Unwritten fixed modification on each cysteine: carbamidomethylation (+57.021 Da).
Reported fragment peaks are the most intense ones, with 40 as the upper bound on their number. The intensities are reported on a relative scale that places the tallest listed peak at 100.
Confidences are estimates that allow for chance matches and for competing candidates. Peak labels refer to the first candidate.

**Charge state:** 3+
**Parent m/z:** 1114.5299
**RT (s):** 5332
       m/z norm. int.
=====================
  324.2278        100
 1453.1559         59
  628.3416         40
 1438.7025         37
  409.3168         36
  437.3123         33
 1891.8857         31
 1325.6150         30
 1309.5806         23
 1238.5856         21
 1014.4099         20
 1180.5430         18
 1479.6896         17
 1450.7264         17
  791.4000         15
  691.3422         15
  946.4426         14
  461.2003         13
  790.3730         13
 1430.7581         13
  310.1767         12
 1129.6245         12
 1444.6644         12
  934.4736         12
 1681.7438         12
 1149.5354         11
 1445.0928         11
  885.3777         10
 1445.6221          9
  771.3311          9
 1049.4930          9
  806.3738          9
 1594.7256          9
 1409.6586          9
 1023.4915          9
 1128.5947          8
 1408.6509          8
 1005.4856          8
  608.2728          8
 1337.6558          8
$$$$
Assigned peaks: 310.1767: y2 | 691.3422: y5 | 806.3738: y6 | 934.4736: y7 | 1049.4930: y8 | 1180.5430: y9 | 1309.5806: y10 | 1408.6509: y11 | 1479.6896: y12 | 1594.7256: y13 | 1681.7438: y14 | 1891.8857: y16 | 946.4426: y16²⁺ | 1149.5354: y19²⁺ | 1453.1559: y24²⁺ | 324.2278: b3 | 437.3123: b4 | 1450.7264: b12 | 409.3168: a4 | 608.2728: int PFTDF | 1409.6586: y11 iso1
Best match: IPLIPFTDFYNEPLSDAVEMDKDFAYYK (confidence 90%)
Modified residues: none
Precursor mass error: -6.3 ppm
Cleavages seen: 15 of 27
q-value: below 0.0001
Observed mass: 3340.568 Da

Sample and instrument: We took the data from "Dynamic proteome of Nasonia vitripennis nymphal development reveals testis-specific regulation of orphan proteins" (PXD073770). This one is from Nasonia vitripennis. Proteins were cut into peptides with trypsin. Run on Q Exactive HF.